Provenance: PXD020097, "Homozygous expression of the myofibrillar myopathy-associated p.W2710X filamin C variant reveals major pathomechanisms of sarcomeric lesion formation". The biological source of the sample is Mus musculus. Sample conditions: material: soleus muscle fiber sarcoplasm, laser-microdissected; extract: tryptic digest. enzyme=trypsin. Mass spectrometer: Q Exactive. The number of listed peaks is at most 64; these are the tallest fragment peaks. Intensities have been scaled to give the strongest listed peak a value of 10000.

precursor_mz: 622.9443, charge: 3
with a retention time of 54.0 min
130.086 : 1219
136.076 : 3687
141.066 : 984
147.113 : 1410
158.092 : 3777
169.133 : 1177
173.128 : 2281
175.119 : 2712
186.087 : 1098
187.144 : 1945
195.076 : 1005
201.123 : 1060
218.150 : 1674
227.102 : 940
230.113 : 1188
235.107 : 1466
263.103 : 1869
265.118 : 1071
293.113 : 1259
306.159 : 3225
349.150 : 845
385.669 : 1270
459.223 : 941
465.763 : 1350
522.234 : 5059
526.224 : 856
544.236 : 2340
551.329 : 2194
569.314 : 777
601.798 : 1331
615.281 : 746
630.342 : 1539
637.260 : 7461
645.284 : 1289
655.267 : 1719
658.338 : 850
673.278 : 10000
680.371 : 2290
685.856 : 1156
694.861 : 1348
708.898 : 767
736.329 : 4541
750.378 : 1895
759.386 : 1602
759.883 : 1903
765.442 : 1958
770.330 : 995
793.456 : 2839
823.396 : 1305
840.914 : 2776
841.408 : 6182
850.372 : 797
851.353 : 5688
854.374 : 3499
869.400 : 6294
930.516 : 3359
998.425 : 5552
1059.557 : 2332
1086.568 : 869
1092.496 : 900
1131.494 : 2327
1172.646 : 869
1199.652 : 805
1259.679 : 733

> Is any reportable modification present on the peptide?
None.

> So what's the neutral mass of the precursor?
1865.811 Da, obtained as 3 × (m/z − 1.00728).

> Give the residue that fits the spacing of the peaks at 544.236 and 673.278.
The residue mass of glutamate (E) is 129.043, which matches the gap of 129.042.

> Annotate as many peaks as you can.
175.119 y1 +R; 306.159 y2 +M; 522.234 y4 +SE; 637.260 y5 +D; 736.329 y6 +V; 851.353 y7 +D; 998.425 y8 +F; 544.236 b4; 673.278 b5 +E; 770.330 b6 +P; 385.669 b6^2; 869.400 b7 +V; 1131.494 b9 +FD; 158.092 y1-17; 526.224 b4-18; 655.267 b5-18; 645.284 a5; 841.408 a7; 227.102 internal EP; 235.107 internal FD-28; 263.103 internal FD; 459.223 internal PVFD

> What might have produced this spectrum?
EREEEPVFDVDSEMR
Match confidence: 99%
Alternative assignments: nothing close
Likely interfering peptide: NAYEESLEHLETFKR [z=3] - 186.087 b2; 349.150 b3; 551.329 y4; 680.371 y5; 793.456 y6; 930.516 y7; 1059.557 y8; 1172.646 y9; 1259.679 y10